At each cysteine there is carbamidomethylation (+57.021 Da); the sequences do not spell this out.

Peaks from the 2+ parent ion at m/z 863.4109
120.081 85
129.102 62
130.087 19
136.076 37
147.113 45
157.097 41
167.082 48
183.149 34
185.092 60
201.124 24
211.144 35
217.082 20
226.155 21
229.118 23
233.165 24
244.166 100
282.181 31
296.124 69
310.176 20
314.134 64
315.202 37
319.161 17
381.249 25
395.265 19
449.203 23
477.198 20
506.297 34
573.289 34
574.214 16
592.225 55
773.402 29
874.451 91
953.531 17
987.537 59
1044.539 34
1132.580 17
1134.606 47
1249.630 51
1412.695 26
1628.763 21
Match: PSEYDFLTTVEEAPK (near certain, 99%)
Mods: none
Calculated mass: 1724.8145 Da
Error: -4.2 ppm
Share of listed intensity explained: 80%
Cleavages seen: 12 of 14
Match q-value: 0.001
Protein's organism: Dicentrarchus labrax
Observed mass: 1724.807 Da
Fragment annotation:
- 120.081: imm(F)
- 129.102: y_1-H2O
- 130.087: y_1-NH3
- 136.076: imm(Y)
- 147.113: y_1
- 157.097: a_2
- 167.082: b_2-H2O
- 185.092: b_2
- 201.124: TV internal
- 217.082: SE internal
- 226.155: y_2-H2O
- 229.118: VE internal
- 244.166: y_2
- 296.124: b_3-H2O
- 314.134: b_3
- 315.202: y_3
- 449.203: a_4
- 477.198: b_4
- 573.289: y_5
- 574.214: b_5-H2O
- 592.225: b_5
- 773.402: y_7
- 874.451: y_8
- 987.537: y_9
- 1134.606: y_10
- 1249.630: y_11
- 1412.695: y_12
- 1628.763: y_14

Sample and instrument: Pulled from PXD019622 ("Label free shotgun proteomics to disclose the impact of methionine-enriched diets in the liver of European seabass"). Species: Dicentrarchus labrax. Recorded for this sample: material: liver; time: 85 days of feeding. The digestion used trypsin. For these measurements the instrument was Q Exactive.